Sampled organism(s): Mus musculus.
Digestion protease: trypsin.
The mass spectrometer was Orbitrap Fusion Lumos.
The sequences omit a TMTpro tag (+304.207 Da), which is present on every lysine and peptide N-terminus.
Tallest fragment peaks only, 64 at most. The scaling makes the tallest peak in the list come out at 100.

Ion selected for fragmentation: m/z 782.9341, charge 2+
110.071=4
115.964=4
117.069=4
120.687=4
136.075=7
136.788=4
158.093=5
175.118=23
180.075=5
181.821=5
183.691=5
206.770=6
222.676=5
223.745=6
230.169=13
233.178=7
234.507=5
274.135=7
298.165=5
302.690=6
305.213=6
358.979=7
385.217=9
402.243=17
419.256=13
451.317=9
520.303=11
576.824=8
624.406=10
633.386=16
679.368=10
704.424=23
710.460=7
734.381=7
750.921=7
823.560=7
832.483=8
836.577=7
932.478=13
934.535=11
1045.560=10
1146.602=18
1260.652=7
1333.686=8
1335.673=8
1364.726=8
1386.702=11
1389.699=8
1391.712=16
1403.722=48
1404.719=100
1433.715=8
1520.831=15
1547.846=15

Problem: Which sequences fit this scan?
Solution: NTLAQTTENLR (prob. 0.99)

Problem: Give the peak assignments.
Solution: 158.093 y1-NH3; 175.118 y1; 305.213 tag ion; 385.217 y3-NH3; 402.243 y3; 419.256 b1; 520.303 b2; 633.386 b3; 704.424 b4; 832.483 b5; 932.478 y8; 1045.560 y9; 1146.602 y10